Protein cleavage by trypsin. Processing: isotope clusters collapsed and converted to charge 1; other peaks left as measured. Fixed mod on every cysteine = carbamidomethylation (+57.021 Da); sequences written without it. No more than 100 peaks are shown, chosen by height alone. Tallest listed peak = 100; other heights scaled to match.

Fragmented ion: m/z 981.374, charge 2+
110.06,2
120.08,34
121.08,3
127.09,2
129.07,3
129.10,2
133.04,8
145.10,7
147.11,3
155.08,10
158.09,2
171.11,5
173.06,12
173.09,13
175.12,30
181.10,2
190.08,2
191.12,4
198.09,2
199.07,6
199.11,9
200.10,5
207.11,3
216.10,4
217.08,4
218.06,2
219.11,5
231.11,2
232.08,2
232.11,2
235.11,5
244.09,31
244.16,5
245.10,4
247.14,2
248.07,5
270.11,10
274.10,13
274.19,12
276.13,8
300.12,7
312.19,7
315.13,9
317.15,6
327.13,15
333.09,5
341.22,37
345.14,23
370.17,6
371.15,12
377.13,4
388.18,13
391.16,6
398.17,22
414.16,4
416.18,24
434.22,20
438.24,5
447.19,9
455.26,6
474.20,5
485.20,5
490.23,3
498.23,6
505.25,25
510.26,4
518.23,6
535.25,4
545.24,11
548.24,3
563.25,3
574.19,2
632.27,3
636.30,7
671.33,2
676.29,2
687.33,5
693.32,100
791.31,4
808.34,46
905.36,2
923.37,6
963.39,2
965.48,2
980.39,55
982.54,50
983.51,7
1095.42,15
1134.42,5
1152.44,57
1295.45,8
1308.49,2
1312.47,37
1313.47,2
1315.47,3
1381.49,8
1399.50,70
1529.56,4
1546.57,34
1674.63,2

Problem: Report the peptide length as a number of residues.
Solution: It contains 19 residues.

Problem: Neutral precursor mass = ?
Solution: Neutral mass: 1960.733 Da; formula: (m/z − 1.00728) × 2.

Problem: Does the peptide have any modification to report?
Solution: None.

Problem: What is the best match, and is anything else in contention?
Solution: ATDGAFSCGDGDDGMACVR
Match probability: 0.99

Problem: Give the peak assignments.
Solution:
  693.32 y6
  1399.50 y13
  1152.44 y11
  808.34 y7
  1312.47 y12
  120.08 immonium F
  1546.57 y14
  244.09 int DGA
  175.12 y1
  505.25 y4
  416.18 b5
  345.14 b4
  398.17 b5-H2O
  434.22 y3
  1095.42 y10
  327.13 b4-H2O
  173.09 b2
  388.18 a5
  274.10 int TDG
  173.06 int DG
  274.19 y2
  545.24 b6-H2O
  270.11 b3-H2O
  155.08 b2-H2O
  1381.49 y13-H2O
  276.13 int GAF
  1295.45 y12-NH3
  133.04 immonium C(cam)
  145.10 a2
  636.30 y5
  199.07 int TD-H2O
  923.37 y8
  317.15 a4
  391.16 int DGAF
  1134.42 y11-H2O
  333.09 int CGD
  248.07 int SC
  219.11 int AF
  235.11 int FS
  245.10 int DGA 13C
  217.08 int TD
  791.31 y7-NH3
  191.12 int AF-CO
  535.25 a6
  129.07 int GA
  563.25 b6
  121.08 immonium F 13C
  632.27 b7-H2O
  207.11 int FS-CO
  1313.47 y12 13C
  158.09 y1-NH3
  1674.63 y16
  232.08 int AC
  218.06 int CG
  905.36 y8-H2O
  676.29 y6-NH3

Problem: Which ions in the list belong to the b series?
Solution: b2, b4, b5 and b6.